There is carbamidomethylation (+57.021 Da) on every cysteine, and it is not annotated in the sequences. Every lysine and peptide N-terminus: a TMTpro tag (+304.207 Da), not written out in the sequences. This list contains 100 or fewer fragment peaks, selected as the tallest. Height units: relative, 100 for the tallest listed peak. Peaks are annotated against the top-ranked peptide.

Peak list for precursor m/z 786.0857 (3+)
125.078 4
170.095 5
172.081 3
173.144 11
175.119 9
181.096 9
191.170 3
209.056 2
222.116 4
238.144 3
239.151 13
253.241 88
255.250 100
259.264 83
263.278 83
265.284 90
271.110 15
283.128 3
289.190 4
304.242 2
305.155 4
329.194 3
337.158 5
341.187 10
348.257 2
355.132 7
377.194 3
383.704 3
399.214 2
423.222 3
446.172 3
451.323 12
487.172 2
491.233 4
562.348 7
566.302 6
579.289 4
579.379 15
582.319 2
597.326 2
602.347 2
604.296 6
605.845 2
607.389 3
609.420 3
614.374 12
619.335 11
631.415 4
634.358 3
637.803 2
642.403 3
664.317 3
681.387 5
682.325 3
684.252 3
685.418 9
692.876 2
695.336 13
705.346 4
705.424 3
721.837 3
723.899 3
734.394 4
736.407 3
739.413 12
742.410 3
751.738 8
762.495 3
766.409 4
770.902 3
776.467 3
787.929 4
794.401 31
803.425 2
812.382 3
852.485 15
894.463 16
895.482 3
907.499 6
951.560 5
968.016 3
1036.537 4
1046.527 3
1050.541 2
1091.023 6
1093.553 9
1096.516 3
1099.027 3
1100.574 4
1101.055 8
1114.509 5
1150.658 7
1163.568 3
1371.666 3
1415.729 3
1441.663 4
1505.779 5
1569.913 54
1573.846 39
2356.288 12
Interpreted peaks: [(451.323, "y1"), (562.348, "y2-17"), (566.302, "b2"), (579.379, "y2"), (695.336, "b3"), (739.413, "y3"), (766.409, "a4"), (794.401, "b4"), (852.485, "y4"), (907.499, "b5"), (951.560, "y5"), (1036.537, "b6"), (1093.553, "b7")]
Rank 1: CTEVLEGNPTVLCQK - 0.90
Modified residues: only the fixed ones
Molecular formula: C88[13C]14H172N22[15N]4O32S2
Precursor mass error: -3.0 ppm
Bonds covered: 11 of 14
Measured neutral mass: 2355.235 Da

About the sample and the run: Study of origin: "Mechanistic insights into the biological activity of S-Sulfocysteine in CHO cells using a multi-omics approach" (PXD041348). The sample originates from Cricetulus griseus. Experimental condition: run type: fraction series; strain: CHO-K1 GS; material: cells; extract: tryptic peptides, high pH reversed-phase fraction; fraction: fraction 3. Digestion was done with trypsin. Which instrument? timsTOF Pro.